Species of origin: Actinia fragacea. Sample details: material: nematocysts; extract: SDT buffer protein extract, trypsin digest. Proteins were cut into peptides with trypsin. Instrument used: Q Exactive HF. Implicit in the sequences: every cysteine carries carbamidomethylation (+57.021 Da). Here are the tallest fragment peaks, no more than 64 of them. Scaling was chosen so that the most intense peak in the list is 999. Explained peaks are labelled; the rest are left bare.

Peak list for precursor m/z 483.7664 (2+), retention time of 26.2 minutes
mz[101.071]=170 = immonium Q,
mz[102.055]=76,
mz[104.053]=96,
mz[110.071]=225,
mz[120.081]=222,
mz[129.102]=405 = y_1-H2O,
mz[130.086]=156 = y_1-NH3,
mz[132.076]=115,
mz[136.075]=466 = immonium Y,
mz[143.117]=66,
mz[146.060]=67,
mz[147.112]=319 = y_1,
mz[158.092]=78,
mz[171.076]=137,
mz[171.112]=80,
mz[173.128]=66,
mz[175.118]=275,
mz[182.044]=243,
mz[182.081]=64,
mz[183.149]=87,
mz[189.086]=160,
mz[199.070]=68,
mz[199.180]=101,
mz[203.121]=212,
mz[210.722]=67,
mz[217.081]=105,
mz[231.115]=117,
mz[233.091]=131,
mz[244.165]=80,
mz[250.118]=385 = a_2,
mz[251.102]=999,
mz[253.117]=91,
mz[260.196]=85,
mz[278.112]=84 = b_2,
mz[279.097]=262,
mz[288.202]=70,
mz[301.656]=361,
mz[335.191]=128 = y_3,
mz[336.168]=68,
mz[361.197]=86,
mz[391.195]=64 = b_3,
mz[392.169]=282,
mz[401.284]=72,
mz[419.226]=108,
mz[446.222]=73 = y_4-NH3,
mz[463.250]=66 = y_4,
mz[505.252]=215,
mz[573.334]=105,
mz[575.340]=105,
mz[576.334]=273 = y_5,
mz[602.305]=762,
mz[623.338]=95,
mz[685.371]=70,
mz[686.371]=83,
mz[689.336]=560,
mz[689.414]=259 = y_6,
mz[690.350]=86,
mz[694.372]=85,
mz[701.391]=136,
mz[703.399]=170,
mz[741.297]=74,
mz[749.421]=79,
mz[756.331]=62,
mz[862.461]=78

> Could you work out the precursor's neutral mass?
Evaluating 2 × (m/z − 1.00728) gives 965.518 Da.

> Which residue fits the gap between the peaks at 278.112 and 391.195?
Between the peaks lies a gap of 113.083, matching leucine or isoleucine (L/I), for which the residue mass is 113.084.

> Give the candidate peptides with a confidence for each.
NYLLQSTK (confident)